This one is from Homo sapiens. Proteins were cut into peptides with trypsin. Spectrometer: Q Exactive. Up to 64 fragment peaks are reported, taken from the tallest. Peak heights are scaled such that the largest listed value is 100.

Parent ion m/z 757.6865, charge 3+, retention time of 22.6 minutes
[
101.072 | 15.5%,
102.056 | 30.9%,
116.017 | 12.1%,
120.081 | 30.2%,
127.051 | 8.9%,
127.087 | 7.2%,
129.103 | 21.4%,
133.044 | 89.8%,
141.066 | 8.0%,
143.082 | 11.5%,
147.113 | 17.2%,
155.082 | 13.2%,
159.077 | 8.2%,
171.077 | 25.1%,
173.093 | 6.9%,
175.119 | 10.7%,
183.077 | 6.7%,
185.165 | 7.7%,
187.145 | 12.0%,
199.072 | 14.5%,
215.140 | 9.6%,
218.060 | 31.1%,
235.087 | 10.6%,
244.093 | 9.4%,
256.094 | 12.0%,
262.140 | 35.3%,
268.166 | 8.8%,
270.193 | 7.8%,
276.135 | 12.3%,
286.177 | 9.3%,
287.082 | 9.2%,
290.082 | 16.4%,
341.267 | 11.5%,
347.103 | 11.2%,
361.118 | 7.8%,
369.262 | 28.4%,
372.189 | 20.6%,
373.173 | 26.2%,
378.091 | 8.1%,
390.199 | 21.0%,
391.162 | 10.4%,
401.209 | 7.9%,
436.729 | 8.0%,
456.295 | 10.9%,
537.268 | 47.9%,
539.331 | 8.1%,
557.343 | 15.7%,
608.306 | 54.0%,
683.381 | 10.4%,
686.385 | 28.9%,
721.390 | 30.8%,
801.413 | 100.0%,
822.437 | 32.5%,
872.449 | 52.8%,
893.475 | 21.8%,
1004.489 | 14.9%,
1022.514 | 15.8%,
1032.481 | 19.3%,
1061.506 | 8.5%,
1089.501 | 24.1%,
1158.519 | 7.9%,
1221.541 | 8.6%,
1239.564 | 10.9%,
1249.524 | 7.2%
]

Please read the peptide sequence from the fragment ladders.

Precursor at m/z 757.6865 and 3+, hence neutral mass 2270.038 Da.

y ions: C-terminus first, starting mass water plus a proton (19.018):
y1 147.113: +128.095 = K
y2 262.140: +115.027 = D
y3 390.199: +128.059 = Q
y4 537.268: +147.069 = F
y5 608.306: +71.038 = A
y6 721.390: +113.084 = L/I
y7 822.437: +101.047 = T
y8 893.475: +71.038 = A
y9 1022.514: +129.039 = E
y11 1239.564: +217.050 = possibly C(+57.02) + G
Delta mass, final y ion to intact peptide (MH+): 1031.48 = residues left unassigned

b series, N-terminal residue first, counted from a proton (1.007):
b2 270.193: +269.186 = possibly L/I + R
b3 369.262: +99.069 = V
b4 456.295: +87.033 = S
b5 557.343: +101.048 = T
b6 686.385: +129.042 = E
b7 801.413: +115.028 = D
b8 872.449: +71.036 = A
b9 1032.481: +160.032 = C(+57.02)
b10 1089.501: +57.020 = G
b11 1249.524: +160.023 = C(+57.02)

That gives <gap 269.186>VSTEDAC[Carbamidomethyl]GC[Carbamidomethyl]EATLAFQDK; these steps do not settle the rest. Each L may be isoleucine.

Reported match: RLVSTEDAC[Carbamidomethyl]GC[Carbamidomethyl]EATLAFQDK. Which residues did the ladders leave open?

The gap of 269.186 is RL, calculated 269.185.
Its calculated mass is 2270.031 Da, and the precursor gives 2270.038.

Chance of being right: 99%
Interpreted peaks:
801.41 b7
133.04 imm C(cam)
608.31 y5
872.45 b8
537.27 y4
262.14 y2
822.44 y7
218.06 internal C[Carbamidomethyl]G
102.06 imm E
721.39 y6
120.08 imm F
686.39 b6
369.26 b3
373.17 y3-NH3
1089.50 b10
893.48 y8
129.10 y1-H2O
390.20 y3
372.19 y3-H2O
1032.48 b9
147.11 y1
290.08 internal C[Carbamidomethyl]E
1022.51 y9
557.34 b5
101.07 imm Q
1004.49 a9
155.08 internal AT-H2O
276.14 internal FQ
187.15 internal TL-CO
341.27 a3
347.10 internal DAC[Carbamidomethyl]
456.30 b4
1239.56 y11
391.16 internal FQD
215.14 internal TL
244.09 internal QD
286.18 internal ATL
268.17 internal ATL-H2O
1221.54 a11
1061.51 a10
378.09 internal C[Carbamidomethyl]GC[Carbamidomethyl]
539.33 b5-H2O
436.73 b8(2+)
401.21 b7(2+)
270.19 b2
361.12 internal C[Carbamidomethyl]EA
1249.52 b11
127.09 b2-NH3(2+)
173.09 internal AT